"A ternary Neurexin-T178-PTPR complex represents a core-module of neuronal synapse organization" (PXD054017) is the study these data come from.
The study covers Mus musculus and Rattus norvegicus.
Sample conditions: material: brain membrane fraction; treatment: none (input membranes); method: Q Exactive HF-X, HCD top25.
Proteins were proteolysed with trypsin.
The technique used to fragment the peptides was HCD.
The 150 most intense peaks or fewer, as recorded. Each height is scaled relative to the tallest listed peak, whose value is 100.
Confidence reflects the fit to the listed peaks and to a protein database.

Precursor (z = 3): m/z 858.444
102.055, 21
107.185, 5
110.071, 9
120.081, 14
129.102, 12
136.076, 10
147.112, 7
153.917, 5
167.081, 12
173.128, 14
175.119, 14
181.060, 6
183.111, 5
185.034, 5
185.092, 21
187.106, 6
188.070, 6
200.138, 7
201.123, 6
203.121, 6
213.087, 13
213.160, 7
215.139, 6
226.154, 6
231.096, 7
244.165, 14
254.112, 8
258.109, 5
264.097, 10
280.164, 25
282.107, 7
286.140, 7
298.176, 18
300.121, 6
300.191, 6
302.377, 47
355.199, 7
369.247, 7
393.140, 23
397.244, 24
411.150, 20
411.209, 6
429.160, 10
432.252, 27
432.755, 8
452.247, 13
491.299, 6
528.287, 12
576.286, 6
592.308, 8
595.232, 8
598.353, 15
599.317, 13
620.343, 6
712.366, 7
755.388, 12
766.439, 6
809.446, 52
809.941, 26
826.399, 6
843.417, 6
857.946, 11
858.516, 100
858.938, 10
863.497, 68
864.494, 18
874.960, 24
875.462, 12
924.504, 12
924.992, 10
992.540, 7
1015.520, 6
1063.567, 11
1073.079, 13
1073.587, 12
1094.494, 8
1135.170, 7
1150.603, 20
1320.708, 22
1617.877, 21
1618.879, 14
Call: [Gln->pyro-Glu]-QSTEPSIVMPSIGLSAEPPAPKEPK (confident, 99%)
Molecular formula: C114H185N27O38S | Calculated monoisotopic mass: 2572.3095 Da | Backbone bonds with an ion: 15 of 24 | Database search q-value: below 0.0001 | Protein match: Microtubule-associated protein 2 (Map2, P20357) | Species: Mus musculus
Fragment annotation:
y_1	147.11
y_2	244.17
y_3(2+)	187.11
y_5	598.35
y_7	766.44
y_8	863.50
y_8(2+)	432.25
y_9	992.54
y_10	1063.57
y_11	1150.60
y_13	1320.71
y_16	1617.88
y_16(2+)	809.45
y_17(2+)	874.96
y_18(2+)	924.50
y_21(2+)	1073.08
b_3	300.12
b_4	429.16
y_1-18	129.10
y_2-18	226.15
y_3-18	355.20
b_2-18	181.06
b_3-18	282.11
b_4-18	411.15
b_6-18	595.23
PS-18 internal	167.08
SI-28 internal	173.13
SI-18 internal	183.11
PS internal	185.09
SI internal	201.12
TE-18 internal	213.09
IV internal	213.16
TE internal	231.10
PSI-18 internal	280.16
PSI internal	298.18
SIV internal	300.19
PSIV internal	397.24
PKEP internal	452.25
PPAPK internal	491.30
PSIVM internal	528.29
PPAPKE internal	620.34
E immonium	102.06
y_8(2+)+i	432.76
y_16(2+)+i	809.94
y_8+i	864.49
y_17(2+)+i	875.46
y_18(2+)+i	924.99
y_21(2+)+i	1073.59
y_16+i	1618.88